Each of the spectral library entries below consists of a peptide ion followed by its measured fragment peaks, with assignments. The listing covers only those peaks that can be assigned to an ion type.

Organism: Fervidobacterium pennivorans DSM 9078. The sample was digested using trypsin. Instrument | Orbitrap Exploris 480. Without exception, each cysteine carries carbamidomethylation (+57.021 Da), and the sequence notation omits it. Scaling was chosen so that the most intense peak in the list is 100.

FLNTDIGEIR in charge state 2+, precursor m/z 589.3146
(120.081, 89%) imm F
(233.165, 100%) a2
(261.159, 36%) b2
(288.203, 23%) y2
(474.260, 18%) y4
(587.341, 36%) y5
(803.428, 30%) y7
(917.468, 73%) y8
Chance of being right: 0.99

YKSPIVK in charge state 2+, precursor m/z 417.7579
(129.102, 100%) y1-18
(130.086, 14%) y1-17
(136.076, 53%) imm Y
(147.113, 19%) y1
(246.180, 13%) y2
(292.166, 10%) b2
(298.176, 19%) int(SPI)
(456.317, 11%) y4
(543.348, 50%) y5
(671.439, 24%) y6
Chance of being right: 0.98